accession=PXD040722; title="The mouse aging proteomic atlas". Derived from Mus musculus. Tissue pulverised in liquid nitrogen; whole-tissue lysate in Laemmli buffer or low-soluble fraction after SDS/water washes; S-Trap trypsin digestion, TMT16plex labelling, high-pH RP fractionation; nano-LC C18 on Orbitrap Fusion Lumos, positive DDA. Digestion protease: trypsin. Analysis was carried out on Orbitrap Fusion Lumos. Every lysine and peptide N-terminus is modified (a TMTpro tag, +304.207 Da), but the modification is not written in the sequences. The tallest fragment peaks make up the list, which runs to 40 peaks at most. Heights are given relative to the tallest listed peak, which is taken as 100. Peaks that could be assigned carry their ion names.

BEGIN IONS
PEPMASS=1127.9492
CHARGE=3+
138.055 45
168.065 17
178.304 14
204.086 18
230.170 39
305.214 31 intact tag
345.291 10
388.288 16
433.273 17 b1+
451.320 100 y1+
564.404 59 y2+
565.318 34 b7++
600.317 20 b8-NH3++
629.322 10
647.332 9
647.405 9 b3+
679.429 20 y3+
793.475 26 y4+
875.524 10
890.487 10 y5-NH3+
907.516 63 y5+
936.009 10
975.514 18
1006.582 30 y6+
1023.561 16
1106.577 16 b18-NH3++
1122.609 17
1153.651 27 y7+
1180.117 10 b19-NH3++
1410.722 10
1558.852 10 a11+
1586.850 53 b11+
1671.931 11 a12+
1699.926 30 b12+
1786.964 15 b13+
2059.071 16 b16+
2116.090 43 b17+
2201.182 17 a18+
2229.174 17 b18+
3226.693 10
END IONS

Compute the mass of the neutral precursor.
Take the m/z, subtract 1.00728, multiply what remains by 3, and you get 3380.826 Da.

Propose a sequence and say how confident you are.
QTLNRPDSELQLSTGNGLFVNNDLK [confident]